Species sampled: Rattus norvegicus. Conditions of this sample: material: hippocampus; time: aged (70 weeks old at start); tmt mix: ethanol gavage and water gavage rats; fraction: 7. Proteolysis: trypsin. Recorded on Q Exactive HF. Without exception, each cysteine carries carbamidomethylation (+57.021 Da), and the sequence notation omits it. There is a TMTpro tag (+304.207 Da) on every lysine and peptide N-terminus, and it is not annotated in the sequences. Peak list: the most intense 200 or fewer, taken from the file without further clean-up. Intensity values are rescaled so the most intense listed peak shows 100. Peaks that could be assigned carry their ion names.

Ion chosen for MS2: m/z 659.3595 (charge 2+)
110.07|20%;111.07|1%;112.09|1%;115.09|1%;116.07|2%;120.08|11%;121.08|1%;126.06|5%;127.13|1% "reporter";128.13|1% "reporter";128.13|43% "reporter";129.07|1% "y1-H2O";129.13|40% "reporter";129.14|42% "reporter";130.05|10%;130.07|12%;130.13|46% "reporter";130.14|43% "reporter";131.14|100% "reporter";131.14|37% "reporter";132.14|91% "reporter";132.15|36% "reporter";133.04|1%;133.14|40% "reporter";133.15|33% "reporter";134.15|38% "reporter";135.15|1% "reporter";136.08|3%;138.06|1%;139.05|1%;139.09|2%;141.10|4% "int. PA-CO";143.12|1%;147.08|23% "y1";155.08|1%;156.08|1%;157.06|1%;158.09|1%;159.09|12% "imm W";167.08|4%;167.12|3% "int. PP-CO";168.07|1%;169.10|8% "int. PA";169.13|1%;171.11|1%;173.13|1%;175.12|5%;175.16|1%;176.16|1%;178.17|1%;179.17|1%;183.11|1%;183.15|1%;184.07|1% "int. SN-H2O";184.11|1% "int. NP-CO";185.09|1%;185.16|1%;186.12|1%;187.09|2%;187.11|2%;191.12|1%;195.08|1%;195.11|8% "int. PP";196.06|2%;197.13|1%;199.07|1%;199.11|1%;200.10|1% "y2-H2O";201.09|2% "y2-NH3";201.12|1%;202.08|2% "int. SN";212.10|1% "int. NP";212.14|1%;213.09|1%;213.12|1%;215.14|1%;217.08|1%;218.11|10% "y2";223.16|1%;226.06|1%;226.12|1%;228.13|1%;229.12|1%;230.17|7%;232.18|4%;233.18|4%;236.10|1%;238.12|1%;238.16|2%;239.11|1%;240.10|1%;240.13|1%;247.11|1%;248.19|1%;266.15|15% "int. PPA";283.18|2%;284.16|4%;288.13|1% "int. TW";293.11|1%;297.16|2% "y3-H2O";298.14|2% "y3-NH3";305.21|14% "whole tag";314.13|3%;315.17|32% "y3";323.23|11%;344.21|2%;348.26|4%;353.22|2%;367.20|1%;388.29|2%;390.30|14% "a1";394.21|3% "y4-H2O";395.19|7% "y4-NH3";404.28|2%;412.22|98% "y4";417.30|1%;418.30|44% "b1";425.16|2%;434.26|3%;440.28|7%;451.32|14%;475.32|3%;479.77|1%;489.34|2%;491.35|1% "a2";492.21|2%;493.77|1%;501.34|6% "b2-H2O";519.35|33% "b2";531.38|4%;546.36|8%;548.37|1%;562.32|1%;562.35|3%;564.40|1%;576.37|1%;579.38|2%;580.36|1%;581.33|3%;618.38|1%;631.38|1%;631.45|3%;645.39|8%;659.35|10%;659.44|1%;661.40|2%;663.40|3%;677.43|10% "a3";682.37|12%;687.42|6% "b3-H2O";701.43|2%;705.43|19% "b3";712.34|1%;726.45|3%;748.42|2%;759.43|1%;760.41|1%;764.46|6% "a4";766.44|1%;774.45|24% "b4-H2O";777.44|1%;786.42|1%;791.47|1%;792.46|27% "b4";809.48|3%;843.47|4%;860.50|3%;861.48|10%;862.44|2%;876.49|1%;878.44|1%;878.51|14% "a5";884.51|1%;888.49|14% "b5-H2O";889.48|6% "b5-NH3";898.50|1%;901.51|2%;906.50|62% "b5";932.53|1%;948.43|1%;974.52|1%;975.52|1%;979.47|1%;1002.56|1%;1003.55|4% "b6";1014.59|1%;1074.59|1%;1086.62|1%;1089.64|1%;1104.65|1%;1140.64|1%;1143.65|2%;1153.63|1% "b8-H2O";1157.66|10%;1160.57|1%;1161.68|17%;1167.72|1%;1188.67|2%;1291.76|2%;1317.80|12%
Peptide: ITWSNPPAQ
ID confidence: very high, 99%
Alternatives: none found
Chemical formula: C54[13C]7H93N13[15N]2O17 | Mass error: -0.4 ppm | Share of listed intensity explained: 75% | Backbone bonds with an ion: 8 of 8 | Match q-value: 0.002 | Observed mass: 1316.704 Da | Peptide ends: one end was not made by the enzyme